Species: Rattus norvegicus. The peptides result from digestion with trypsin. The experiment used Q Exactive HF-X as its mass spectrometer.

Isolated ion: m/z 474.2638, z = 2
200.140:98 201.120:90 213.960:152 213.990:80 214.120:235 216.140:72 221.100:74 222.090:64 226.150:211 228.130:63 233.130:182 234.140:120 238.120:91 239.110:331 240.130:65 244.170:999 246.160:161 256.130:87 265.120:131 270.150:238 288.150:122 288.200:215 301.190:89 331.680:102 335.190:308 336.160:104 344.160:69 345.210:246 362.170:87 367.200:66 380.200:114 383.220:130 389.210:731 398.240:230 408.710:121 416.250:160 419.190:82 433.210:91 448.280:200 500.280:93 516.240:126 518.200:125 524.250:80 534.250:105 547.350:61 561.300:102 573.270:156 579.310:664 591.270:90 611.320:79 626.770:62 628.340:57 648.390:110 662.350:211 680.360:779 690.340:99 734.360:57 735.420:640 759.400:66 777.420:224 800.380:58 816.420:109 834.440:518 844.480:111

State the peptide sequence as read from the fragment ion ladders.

The precursor ion (m/z 474.2638, charge 2+) has a neutral mass of 946.513 Da.

The y series goes from the C-terminus, and its starting value is water plus a proton (19.018):
y2 244.170: +225.152 = a mass that would fit K + P
y3 345.210: +101.040 = T
y4 416.250: +71.040 = A
y5 579.310: +163.060 = Y
y6 680.360: +101.050 = T
y7 777.420: +97.060 = P
y8 834.440: +57.020 = G
Final y -> MH+: 113.08 = L/I

Reading, N- to C-terminus: LGPTYAT[225.152] (unresolved stretches are given as masses). Leu and Ile weigh the same, so both are written L.

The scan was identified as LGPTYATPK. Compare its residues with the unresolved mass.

- PK: calculated 225.148, observed 225.152
Its calculated mass is 946.512 Da, and the precursor gives 946.513.

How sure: 0.99
Peak identities: 238.120: GPT-H2O internal; 244.170: y2+; 256.130: GPT internal; 265.120: TY internal; 331.680: y6-H2O++; 344.160: PTY-H2O internal; 345.210: y3+; 362.170: PTY internal; 380.200: y7-H2O++; 389.210: y7++; 398.240: y4-H2O+; 408.710: y8-H2O++; 416.250: y4+; 419.190: GPTY internal; 433.210: PTYA internal; 561.300: y5-H2O+; 579.310: y5+; 662.350: y6-H2O+; 680.360: y6+; 759.400: y7-H2O+; 777.420: y7+; 816.420: y8-H2O+; 834.440: y8+